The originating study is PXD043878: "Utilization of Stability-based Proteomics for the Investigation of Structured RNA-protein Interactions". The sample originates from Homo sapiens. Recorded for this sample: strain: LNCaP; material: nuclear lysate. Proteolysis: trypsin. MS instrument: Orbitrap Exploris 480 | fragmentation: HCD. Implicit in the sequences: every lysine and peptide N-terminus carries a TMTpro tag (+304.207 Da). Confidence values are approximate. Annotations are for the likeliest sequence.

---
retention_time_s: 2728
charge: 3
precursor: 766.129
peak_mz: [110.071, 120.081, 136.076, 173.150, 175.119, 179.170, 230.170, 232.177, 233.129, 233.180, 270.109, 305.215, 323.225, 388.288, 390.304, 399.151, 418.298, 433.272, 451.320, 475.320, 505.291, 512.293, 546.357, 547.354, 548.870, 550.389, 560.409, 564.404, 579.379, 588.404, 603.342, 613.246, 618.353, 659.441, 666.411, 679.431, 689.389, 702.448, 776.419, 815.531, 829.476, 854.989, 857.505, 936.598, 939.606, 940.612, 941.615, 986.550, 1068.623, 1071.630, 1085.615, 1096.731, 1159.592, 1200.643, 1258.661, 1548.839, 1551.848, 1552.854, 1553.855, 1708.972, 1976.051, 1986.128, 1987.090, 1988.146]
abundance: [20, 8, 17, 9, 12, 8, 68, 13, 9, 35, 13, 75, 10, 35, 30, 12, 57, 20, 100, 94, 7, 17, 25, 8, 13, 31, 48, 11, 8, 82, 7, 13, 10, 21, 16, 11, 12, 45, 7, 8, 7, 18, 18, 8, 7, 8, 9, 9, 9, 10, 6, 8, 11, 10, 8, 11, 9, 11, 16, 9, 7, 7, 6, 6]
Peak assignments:
m/z 451.32: y1 +K
m/z 550.39: y2 +V
m/z 1096.73: y4 +NK
m/z 548.87: y4²⁺
m/z 1708.97: y10
m/z 854.99: y10²⁺
m/z 418.30: b1 +L
m/z 475.32: b2 +G
m/z 588.40: b3 +L
m/z 857.51: b6 +PGD
m/z 986.55: b7 +E
m/z 1085.62: b8 +V
m/z 1200.64: b9 +D
m/z 390.30: a1
m/z 560.41: a3
m/z 270.11: int(PGD)
m/z 399.15: int(PGDE)
m/z 547.35: int(NK)
m/z 613.25: int(PGDEVD)
m/z 305.22: cleaved tag
Best match: LGLPGDEVDNKVK
Confidence: 99%
Mods: only the fixed ones; Calculated monoisotopic mass: 2295.3620 Da; Share of listed intensity explained: 51%; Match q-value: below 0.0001; Source protein: DNA-dependent protein kinase catalytic subunit (PRKDC, P78527); Species: Homo sapiens; Residues the ladder does not order: P4-D6, N10-K11